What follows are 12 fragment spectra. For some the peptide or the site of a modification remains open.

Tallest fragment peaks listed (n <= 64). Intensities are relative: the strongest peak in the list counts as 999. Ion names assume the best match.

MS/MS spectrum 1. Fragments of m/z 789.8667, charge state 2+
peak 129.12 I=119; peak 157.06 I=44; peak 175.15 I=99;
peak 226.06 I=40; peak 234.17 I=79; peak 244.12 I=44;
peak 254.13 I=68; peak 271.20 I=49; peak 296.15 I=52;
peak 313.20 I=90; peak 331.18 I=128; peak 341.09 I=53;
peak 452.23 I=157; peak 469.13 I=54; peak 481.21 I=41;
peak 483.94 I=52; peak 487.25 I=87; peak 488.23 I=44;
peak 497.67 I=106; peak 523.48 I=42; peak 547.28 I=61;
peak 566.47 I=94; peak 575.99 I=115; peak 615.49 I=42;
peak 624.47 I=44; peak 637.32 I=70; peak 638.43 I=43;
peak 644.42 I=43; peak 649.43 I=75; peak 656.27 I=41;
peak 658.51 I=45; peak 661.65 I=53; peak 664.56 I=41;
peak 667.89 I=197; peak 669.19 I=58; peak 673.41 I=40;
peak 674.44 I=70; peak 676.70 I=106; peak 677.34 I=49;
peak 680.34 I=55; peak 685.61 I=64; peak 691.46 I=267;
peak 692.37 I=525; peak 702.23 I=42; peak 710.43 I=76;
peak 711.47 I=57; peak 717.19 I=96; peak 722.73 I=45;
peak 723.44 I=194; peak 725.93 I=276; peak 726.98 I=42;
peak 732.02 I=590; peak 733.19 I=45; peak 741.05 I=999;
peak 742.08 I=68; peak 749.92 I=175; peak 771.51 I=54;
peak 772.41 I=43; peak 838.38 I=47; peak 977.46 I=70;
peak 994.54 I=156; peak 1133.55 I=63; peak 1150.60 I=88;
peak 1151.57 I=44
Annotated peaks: nothing assigned
Peptide call: unknown

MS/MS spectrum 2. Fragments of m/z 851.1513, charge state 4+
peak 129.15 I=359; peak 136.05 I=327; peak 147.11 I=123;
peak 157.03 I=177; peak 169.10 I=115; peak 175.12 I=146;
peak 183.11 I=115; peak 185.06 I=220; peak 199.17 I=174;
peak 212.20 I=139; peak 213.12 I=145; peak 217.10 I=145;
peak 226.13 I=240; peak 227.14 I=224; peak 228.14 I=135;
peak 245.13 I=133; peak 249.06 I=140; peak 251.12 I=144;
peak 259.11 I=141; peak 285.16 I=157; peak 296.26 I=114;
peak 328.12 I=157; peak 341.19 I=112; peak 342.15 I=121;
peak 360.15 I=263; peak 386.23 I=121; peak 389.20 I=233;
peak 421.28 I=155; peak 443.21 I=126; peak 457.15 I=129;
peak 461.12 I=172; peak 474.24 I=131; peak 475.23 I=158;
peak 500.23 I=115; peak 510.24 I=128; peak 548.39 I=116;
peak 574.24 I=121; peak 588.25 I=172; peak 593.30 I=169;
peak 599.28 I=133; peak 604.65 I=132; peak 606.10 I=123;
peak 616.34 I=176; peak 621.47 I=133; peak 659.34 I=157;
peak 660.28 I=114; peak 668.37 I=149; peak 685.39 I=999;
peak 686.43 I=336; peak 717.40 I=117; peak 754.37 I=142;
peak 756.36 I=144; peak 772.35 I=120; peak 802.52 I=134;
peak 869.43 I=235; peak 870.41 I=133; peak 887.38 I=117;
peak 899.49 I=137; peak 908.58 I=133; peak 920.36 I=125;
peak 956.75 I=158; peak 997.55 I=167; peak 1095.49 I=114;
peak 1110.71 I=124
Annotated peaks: nothing assigned
Peptide call: unassigned

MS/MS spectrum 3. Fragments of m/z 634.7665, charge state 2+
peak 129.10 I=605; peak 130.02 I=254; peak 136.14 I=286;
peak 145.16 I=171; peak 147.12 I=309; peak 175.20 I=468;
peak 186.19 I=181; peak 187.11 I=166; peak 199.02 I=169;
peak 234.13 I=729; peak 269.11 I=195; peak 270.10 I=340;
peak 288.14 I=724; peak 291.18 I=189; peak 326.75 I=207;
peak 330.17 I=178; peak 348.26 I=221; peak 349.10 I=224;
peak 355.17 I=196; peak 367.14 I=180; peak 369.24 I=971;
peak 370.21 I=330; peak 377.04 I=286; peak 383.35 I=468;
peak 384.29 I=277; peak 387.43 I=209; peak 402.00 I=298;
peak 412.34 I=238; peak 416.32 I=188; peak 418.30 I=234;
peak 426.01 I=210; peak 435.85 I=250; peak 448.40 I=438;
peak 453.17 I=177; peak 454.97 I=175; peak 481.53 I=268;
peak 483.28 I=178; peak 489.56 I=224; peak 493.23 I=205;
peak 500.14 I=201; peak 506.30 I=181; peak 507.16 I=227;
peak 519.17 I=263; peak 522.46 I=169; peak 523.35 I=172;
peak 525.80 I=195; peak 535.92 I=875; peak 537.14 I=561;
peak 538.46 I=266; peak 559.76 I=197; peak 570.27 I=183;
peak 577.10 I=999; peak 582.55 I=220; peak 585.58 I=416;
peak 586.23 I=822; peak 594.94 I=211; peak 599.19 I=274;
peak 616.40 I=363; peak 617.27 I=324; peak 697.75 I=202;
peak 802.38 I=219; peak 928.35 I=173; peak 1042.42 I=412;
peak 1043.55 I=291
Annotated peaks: 175.20 [y1], 186.19 [b2], 330.17 [b4], 369.24 [y3], 370.21 [y3 13C], 387.43 [b5], 519.17 [y4-NH3], 586.23 [p-H3PO4++], 802.38 [b10-H3PO4], 928.35 [y10-H3PO4], 1042.42 [y12-H3PO4], 1043.55 [y12-H3PO4 13C]
Peptide call: KGGSGSGSDS[+79.9663]PPR
Confidence in the match: strong
Modifications: phosphorylation on S10

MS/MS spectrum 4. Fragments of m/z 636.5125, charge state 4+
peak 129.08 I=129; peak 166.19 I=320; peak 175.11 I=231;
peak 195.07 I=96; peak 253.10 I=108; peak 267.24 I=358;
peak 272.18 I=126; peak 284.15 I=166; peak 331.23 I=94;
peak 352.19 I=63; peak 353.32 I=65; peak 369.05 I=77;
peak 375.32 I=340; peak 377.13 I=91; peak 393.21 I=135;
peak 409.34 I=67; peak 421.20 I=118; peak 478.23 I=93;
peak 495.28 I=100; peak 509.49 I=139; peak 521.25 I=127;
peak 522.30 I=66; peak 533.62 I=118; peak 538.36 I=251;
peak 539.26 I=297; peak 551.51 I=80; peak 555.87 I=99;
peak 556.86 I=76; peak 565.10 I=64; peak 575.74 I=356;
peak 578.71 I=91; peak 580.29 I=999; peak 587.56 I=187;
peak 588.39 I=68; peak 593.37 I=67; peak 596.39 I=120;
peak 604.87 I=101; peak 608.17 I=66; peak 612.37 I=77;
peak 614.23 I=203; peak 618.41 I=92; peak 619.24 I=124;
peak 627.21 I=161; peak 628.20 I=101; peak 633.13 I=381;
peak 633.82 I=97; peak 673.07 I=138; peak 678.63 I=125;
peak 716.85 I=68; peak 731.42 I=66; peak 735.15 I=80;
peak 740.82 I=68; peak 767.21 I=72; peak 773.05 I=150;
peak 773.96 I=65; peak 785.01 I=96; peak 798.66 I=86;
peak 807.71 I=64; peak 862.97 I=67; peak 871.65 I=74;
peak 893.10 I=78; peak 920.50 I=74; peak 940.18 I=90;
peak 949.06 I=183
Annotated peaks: nothing assigned
Peptide call: unknown

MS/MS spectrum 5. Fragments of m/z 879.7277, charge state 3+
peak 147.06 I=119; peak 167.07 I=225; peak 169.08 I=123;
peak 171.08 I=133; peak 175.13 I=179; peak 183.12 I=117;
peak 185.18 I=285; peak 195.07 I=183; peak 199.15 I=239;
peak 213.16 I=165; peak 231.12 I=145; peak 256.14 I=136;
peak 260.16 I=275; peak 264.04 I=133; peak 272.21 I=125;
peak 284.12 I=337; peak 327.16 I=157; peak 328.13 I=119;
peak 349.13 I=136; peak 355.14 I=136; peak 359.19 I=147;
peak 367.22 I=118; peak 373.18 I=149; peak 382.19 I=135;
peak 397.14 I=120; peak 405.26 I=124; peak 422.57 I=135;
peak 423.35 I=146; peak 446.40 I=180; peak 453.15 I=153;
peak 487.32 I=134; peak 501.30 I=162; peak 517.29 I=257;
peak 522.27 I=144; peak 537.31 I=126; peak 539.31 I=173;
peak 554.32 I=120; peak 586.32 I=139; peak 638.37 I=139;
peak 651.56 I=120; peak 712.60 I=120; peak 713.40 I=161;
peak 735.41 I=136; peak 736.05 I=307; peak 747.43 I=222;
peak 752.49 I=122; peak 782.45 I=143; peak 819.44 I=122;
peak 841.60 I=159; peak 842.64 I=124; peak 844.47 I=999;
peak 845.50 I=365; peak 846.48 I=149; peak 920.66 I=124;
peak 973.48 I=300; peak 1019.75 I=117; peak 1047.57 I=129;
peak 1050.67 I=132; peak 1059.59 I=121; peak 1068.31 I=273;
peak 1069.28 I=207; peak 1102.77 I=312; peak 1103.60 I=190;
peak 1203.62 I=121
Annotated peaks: 175.13 [y1], 264.04 [b2-H2O], 446.40 [y4], 453.15 [b4-NH3], 487.32 [y9++], 501.30 [b5-H3PO4], 517.29 [y5], 539.31 [b9++], 736.05 [b6], 747.43 [y7], 844.47 [y8], 845.50 [y8 13C], 973.48 [y9], 1047.57 [b21-H3PO4++], 1102.77 [y10], 1103.60 [y10 13C], 1203.62 [y11]
Peptide call: S[+79.9663]NSTEHLLDAASGATEEPTEATLGR
Confidence in the match: weak
Alternatives: SNST[+79.9663]EHLLDAASGATEEPTEATLGR [very weak]; SNS[+79.9663]TEHLLDAASGATEEPTEATLGR [very weak]
These differ only in where the modification sits.

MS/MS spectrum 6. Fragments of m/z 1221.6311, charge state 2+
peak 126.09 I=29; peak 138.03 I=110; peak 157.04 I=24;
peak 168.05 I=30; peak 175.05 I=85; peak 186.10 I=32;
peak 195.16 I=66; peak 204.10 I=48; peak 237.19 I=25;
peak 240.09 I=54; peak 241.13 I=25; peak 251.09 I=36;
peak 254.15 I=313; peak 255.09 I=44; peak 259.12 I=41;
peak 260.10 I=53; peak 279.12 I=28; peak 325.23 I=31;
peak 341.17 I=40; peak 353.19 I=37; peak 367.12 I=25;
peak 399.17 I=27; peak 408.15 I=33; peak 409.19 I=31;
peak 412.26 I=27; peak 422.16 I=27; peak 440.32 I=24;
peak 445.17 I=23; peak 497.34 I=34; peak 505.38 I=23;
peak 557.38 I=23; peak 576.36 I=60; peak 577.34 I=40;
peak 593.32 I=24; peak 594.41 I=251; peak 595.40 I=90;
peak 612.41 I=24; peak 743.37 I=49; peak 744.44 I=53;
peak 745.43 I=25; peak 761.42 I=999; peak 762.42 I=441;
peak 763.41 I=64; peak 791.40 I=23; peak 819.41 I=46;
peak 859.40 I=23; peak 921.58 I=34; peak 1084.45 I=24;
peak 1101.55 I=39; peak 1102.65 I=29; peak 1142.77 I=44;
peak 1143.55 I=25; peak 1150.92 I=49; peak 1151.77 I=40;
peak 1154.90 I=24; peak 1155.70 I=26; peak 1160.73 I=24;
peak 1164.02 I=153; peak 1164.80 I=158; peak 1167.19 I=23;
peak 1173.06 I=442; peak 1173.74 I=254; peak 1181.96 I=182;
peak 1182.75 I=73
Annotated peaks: 157.04 [y1-H2O], 175.05 [y1], 237.19 [b2-NH3], 254.15 [b2], 412.26 [b4], 497.34 [a5], 576.36 [y5-NH3], 593.32 [y5], 594.41 [b6-H2O], 612.41 [b6], 743.37 [y7-H2O], 744.44 [y7-NH3], 745.43 [y7-NH3 13C], 761.42 [y7], 762.42 [y7 13C], 819.41 [b8-H2O], 859.40 [y8-NH3], 1084.45 [y10-NH3], 1101.55 [y10], 1102.65 [y10 13C], 1142.77 [b11-H2O], 1160.73 [b11], 1173.06 [p-H3PO4++]
Peptide call: RPGTLSPQPLLT[+79.9663]PQDPAALSFR
Confidence in the match: weak
Alternatives: RPGTLS[+79.9663]PQPLLTPQDPAALSFR [very weak]
These differ only in where the modification sits.

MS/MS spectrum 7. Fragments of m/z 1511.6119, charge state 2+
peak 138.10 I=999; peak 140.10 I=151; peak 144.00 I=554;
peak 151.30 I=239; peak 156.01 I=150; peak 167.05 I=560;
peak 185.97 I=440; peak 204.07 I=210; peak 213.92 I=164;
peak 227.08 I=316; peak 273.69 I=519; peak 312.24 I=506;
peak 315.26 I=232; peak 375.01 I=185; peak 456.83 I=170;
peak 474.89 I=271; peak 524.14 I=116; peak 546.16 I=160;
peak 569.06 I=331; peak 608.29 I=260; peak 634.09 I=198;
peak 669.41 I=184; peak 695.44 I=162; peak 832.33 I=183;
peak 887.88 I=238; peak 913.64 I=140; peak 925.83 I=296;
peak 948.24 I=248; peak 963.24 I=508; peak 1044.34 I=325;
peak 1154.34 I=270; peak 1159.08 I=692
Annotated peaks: nothing assigned
Peptide call: none found

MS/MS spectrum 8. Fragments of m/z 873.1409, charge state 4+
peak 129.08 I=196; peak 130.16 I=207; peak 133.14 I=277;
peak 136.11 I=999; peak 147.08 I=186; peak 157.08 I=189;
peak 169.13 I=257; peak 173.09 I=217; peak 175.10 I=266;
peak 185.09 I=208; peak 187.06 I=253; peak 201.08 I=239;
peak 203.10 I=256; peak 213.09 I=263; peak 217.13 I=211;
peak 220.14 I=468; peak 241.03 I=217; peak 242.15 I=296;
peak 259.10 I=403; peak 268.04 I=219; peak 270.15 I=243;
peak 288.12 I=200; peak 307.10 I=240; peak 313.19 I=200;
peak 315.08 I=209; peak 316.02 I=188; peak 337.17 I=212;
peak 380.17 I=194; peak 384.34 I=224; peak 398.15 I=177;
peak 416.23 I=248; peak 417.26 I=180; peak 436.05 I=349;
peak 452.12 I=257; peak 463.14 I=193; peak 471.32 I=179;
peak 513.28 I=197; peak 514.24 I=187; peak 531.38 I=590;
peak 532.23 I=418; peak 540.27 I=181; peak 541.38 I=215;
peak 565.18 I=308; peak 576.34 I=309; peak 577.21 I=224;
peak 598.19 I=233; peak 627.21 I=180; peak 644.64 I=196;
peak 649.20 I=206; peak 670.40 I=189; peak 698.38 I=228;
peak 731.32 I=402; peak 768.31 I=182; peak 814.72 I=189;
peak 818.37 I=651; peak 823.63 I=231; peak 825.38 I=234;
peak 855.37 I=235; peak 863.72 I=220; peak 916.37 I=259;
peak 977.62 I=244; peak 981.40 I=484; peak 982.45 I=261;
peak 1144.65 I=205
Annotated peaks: nothing assigned
Peptide call: unknown

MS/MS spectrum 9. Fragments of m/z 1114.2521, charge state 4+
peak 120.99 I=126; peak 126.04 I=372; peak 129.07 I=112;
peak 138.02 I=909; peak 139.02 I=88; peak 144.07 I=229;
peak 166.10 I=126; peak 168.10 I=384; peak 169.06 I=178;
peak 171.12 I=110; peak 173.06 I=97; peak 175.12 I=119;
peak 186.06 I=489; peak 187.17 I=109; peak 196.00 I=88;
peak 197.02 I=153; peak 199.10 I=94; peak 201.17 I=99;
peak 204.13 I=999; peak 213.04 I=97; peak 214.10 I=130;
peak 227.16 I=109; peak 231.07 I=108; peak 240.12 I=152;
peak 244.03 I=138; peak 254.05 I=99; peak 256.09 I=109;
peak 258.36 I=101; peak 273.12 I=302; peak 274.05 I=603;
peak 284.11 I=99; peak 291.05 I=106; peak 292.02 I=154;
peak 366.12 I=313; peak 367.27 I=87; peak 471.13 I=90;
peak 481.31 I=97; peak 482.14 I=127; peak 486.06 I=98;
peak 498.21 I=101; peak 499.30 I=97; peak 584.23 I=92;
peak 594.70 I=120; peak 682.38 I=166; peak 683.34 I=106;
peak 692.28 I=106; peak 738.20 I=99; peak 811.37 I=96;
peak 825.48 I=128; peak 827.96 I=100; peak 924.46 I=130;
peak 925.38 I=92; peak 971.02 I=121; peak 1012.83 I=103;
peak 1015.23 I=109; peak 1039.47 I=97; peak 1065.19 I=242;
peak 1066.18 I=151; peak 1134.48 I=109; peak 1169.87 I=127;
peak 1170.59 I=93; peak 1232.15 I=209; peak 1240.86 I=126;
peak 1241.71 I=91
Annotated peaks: nothing assigned
Peptide call: not identified

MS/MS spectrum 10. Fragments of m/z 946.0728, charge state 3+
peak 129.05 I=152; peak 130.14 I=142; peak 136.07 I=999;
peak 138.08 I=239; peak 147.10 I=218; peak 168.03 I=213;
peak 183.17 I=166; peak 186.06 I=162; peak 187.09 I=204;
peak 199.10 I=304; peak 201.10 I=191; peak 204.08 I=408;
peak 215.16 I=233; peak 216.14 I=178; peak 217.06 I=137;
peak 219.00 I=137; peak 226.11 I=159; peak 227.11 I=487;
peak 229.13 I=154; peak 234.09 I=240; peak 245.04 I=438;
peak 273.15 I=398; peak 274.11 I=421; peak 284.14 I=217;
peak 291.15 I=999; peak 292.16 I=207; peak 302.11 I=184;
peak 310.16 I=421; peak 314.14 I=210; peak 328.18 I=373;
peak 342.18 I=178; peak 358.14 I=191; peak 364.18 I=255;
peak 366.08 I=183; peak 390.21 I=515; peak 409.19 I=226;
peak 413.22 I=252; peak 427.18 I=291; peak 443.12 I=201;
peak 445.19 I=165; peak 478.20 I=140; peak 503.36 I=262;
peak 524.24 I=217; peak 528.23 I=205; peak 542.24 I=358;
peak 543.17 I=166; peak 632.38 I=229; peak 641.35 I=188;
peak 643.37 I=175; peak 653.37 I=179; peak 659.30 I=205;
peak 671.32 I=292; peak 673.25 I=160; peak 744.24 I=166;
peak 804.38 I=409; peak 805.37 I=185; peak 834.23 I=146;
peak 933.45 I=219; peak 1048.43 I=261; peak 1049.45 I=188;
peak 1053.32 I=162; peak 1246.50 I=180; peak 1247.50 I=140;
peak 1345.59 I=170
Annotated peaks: nothing assigned
Peptide call: no peptide assigned

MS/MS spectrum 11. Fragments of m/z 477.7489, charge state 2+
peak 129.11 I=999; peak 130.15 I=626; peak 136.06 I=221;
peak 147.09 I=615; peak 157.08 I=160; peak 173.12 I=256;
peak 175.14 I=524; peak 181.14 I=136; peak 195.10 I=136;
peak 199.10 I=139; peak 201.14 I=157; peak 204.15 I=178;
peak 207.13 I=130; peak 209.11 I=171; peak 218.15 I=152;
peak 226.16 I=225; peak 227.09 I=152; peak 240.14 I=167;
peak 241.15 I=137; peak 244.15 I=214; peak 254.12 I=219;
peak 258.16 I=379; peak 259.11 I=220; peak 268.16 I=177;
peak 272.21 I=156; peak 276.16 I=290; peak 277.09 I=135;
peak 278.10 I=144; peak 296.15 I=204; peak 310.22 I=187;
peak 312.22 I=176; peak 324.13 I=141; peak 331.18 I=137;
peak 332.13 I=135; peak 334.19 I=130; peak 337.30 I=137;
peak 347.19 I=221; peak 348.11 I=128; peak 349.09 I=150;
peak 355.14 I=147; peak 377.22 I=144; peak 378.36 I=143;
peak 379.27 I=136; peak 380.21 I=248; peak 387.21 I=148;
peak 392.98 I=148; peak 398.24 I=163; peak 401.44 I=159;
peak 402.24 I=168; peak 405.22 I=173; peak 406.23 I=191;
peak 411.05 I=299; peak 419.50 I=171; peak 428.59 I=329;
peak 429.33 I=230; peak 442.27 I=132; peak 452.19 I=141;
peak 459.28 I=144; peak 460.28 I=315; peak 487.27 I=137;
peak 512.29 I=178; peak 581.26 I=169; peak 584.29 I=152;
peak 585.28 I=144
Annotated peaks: 129.11 [y1-H2O], 147.09 [y1], 276.16 [y2], 296.15 [b3-H3PO4], 347.19 [y3], 428.59 [p-H3PO4++], 460.28 [y4], 581.26 [b6-H3PO4]
Peptide call: T[+79.9663]VLTLAEK
Confidence in the match: weak
Alternatives: TVLT[+79.9663]LAEK [weak]
These differ only in where the modification sits.

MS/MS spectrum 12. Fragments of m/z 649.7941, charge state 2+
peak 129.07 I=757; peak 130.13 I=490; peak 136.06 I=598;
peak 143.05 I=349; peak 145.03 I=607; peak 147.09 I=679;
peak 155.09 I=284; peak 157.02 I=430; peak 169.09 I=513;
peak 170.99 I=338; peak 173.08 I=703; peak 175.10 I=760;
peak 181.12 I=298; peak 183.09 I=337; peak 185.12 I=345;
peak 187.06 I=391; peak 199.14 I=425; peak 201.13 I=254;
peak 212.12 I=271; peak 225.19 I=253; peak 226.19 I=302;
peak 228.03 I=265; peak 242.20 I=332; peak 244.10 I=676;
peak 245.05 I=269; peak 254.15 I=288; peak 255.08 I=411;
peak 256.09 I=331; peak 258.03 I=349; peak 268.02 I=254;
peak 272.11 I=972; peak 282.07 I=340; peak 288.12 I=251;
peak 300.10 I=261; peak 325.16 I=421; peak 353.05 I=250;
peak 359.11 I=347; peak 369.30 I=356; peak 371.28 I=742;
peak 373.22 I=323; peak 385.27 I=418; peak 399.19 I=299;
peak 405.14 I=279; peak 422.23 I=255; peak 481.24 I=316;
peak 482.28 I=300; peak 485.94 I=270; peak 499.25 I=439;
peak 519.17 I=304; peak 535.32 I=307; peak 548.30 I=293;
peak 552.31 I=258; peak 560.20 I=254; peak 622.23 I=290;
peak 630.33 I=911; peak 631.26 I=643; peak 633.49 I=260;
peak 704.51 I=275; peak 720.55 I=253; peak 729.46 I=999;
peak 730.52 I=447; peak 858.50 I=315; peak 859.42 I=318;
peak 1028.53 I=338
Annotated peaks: 145.03 [a2], 155.09 [b2-H2O], 173.08 [b2], 175.10 [y1], 242.20 [b3-H3PO4], 254.15 [y2-H2O], 272.11 [y2], 371.28 [y3], 481.24 [y4-H2O], 499.25 [y4], 630.33 [y5], 729.46 [y6], 730.52 [y6 13C], 858.50 [y7], 1028.53 [y9-H3PO4]
Peptide call: TAS[+79.9663]TEVMQVPR
Confidence in the match: moderate
Alternatives: TAST[+79.9663]EVMQVPR [very weak]
These differ only in where the modification sits.

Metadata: Source species: Mus musculus. Spectrometer: Orbitrap Fusion Lumos. MS2 resolution: low (0.5 m/z tolerance).